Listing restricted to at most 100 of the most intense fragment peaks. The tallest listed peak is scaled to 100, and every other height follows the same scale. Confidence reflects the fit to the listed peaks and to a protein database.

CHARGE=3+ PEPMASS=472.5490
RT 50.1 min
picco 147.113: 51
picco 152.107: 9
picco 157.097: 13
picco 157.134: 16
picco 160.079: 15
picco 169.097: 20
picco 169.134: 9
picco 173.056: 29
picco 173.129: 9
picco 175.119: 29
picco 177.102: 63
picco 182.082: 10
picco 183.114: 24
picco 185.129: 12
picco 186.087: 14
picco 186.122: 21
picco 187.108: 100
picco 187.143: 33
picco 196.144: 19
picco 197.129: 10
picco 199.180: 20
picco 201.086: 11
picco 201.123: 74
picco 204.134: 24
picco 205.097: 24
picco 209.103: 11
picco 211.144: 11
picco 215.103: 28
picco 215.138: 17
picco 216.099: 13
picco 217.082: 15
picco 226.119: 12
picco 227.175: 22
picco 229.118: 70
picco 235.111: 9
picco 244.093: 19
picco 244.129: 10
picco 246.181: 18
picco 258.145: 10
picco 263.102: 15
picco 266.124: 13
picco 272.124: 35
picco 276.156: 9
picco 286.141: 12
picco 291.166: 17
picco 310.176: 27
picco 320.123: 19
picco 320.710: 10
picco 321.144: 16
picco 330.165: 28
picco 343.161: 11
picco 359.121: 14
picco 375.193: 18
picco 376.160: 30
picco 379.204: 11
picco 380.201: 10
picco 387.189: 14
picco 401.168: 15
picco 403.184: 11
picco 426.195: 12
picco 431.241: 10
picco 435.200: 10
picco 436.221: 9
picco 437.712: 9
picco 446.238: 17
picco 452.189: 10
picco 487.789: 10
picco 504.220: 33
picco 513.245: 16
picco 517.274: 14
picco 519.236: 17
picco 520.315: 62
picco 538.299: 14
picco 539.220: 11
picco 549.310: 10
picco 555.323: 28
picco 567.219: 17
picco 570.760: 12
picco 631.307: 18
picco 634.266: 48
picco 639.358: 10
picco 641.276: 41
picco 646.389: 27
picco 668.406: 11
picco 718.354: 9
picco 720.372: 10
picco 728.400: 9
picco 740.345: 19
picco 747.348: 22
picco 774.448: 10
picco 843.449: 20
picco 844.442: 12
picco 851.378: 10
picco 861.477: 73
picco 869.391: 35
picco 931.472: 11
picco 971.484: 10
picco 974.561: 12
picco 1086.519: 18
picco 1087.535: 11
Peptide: AGFDGVEVHGAHGY - probable, 90%
Formula: C63H86N18O20 | Calculated monoisotopic mass: 1414.6266 Da | Precursor error: -1.0 ppm | Matched intensity: 12% | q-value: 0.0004 | Organism: Cupriavidus metallidurans | Observed mass: 1414.625 Da | Specificity: one end was not made by the enzyme | Order not shown by the fragments: A1-F3, G5-V6, G10-A11, H12-G13
Fragment ions:
y6+	641.276
y8+	869.391
y5+	504.220
y3+	376.160
y7+	740.345
y6++	321.144
y10++	513.245
y8-H2O++	426.195
y11++	570.760
y1+	182.082
y8++	435.200
y8-H2O+	851.378

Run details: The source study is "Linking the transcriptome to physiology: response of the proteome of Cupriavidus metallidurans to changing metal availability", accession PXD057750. This one is from Cupriavidus metallidurans CH34. Sample details: medium: Tris-buffered mineral salt medium with sodium gluconate. The proteins had been digested by trypsin. Instrument: Orbitrap Exploris 480; fragmentation: HCD.